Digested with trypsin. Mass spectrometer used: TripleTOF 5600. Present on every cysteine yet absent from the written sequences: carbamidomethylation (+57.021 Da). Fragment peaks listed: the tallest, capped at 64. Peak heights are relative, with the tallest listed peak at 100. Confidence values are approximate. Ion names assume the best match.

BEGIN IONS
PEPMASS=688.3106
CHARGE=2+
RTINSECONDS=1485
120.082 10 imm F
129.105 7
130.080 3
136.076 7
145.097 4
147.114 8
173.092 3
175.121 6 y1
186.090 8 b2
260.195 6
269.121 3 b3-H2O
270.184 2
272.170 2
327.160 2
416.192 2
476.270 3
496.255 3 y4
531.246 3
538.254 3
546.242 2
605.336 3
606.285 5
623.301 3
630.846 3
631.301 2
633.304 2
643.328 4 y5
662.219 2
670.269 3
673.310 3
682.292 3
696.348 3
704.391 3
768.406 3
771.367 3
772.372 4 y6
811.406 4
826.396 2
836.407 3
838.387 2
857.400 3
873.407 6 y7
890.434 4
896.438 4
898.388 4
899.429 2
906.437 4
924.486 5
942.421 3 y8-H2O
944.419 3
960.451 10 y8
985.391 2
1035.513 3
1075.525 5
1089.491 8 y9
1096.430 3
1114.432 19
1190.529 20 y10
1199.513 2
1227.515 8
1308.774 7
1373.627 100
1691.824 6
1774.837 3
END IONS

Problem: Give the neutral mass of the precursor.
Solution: Mass (neutral) 1374.607 Da, computed as (m/z − 1.00728) × 2.

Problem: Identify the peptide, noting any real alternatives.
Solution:
1. GQTESTEFSFSR, probability 99%